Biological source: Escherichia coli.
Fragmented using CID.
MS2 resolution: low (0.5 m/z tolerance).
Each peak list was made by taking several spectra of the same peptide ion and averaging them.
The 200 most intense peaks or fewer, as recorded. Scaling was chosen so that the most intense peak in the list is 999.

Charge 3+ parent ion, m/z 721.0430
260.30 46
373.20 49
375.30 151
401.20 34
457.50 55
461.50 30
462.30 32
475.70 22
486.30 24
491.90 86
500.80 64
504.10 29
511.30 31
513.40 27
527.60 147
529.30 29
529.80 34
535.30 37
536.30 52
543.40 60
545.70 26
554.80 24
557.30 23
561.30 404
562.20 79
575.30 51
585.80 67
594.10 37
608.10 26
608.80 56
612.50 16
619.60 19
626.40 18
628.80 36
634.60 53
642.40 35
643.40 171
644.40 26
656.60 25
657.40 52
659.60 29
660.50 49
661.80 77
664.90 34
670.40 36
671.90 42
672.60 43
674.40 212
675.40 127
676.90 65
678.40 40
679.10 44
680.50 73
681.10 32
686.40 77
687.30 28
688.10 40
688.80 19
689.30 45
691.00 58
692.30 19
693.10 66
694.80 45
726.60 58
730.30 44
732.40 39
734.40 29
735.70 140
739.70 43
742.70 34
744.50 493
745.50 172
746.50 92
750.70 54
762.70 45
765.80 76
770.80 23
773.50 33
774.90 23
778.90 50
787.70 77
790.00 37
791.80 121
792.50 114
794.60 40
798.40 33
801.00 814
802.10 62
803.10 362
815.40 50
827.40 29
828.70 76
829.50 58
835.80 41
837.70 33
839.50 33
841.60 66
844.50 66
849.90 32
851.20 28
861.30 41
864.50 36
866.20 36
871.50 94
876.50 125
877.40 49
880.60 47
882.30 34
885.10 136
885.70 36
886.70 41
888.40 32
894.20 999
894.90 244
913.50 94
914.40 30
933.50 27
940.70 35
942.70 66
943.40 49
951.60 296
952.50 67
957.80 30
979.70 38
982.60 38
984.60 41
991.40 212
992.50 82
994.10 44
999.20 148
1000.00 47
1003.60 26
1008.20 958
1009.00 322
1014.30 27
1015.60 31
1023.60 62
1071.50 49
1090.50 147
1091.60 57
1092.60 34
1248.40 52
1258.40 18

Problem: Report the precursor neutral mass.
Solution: Applying (m/z − 1.00728) × 3 yields 2160.107 Da.

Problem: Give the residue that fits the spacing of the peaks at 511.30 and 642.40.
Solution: The residue mass of methionine (M) is 131.04, which matches the gap of 131.10.

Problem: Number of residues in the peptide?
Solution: It contains 20 residues.

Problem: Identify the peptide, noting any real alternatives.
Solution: RGPVTMSAISAVDMALWDIK (confident)

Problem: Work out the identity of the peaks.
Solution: 260.30 -> y2 +IK | 375.30 -> y3 +D | 561.30 -> y4 +W | 674.40 -> y5 +L | 876.50 -> y7 +MA | 991.40 -> y8 +D | 1090.50 -> y9 +V | 511.30 -> b5 | 642.40 -> b6 +M | 913.50 -> b9 +SAI | 1071.50 -> b11 +SA | 643.40 -> b13^2 +VD | 744.50 -> b15^2 +MA | 801.00 -> b16^2 +L | 894.20 -> b17^2 +W | 951.60 -> b18^2 +D | 1008.20 -> b19^2 +I | 491.90 -> b10-H2O^2 | 885.10 -> b17-H2O^2 | 999.20 -> b19-H2O^2 | 562.20 -> y4+i | 877.40 -> y7+i | 914.40 -> b9+i | 992.50 -> y8+i | 1091.60 -> y9+i

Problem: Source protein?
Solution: Starvation-sensing protein RspA (rspA, P38104), residues 78 to 97.

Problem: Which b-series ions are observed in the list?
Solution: b5, b6, b9, b11, b13, b15, b16, b17, b18 and b19.

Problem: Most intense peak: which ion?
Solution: Ion: b17^2. m/z: 894.20. Corresponds to the first 17 residues (RGPVTMSAISAVDMALW), charge 2+.